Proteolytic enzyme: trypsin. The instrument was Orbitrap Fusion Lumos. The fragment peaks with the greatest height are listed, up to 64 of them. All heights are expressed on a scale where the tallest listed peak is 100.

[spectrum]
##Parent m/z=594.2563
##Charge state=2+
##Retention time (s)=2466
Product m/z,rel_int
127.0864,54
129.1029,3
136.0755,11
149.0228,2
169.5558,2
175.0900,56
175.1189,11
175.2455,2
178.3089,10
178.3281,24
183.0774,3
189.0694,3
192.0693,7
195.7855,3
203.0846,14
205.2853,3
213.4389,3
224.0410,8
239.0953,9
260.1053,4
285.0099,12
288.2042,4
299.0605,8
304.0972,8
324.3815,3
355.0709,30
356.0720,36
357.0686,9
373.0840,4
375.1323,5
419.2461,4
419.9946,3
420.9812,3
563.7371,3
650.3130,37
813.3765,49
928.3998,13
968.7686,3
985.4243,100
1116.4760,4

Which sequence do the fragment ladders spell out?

A neutral mass of 1186.498 Da follows from the precursor at m/z 594.2563 with charge 2+.

From the C-terminus, the y series, with water plus one proton (19.018) as its origin:
y1 175.1189: +156.1011 = R
y2 288.2042: +113.0853 = L/I
y3 419.2461: +131.0419 = M
y5 650.3130: +231.0669 = maybe C(+71.04) + G; order not shown
y6 813.3765: +163.0635 = Y
y7 928.3998: +115.0233 = D
y8 985.4243: +57.0245 = G
y9 1116.4760: +131.0517 = M
Mass difference, last y ion to MH+: 71.03 = A

From the N-terminus, the b series, with one proton (1.007) as its origin:
b2 203.0846: +202.0773 = maybe A + M, or D + S, or T + T; order not shown
b3 260.1053: +57.0207 = G
b4 375.1323: +115.0270 = D

Result: AMGDY<231.0669>MLR, incomplete where a mass is shown. I and L are not distinguished.

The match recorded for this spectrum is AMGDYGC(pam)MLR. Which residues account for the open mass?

GC(pam) accounts for the 231.0669 gap (calc. 231.068).
Calculated mass 1186.493 Da; observed 1186.498 Da.

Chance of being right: 0.99
Matched peaks: 136.0755 imm Y, 175.0900 a2, 175.1189 y1, 189.0694 internal MG, 203.0846 b2, 260.1053 b3, 288.2042 y2, 304.0972 internal MGD, 375.1323 b4, 419.2461 y3, 650.3130 y5, 813.3765 y6, 928.3998 y7, 985.4243 y8, 1116.4760 y9